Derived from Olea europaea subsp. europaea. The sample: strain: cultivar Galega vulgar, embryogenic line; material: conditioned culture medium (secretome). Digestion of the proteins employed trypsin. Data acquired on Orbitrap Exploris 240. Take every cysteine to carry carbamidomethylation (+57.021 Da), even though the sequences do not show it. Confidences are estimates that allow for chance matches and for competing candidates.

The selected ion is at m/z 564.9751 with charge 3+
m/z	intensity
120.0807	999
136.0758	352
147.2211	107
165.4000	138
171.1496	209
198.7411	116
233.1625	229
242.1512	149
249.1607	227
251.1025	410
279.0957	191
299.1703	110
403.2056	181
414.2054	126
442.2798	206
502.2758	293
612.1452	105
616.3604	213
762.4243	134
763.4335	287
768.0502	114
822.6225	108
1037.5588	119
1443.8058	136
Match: DYIQGIIQFLVNNR
Certainty: 90%
Not ruled out: none in contention
Monoisotopic mass: 1691.8995 Da
Precursor error: +2.3 ppm
Source protein: Glucan endo-1,3-beta-glucosidase, acidic-like (OLEA9_A106246, A0A8S0UQC7)
Species: Olea europaea
Order not fixed by the main ion series: D1-Y2, I3-Q8, F9-L10, N12-R14
Peak labels: y3+ at 403.2056, y4+ at 502.2758, y6+ at 762.4243, b2+ at 279.0957, a2+ at 251.1025, internal IQ at 242.1512, internal IQG at 299.1703, Imm-F at 120.0807, Imm-Y at 136.0758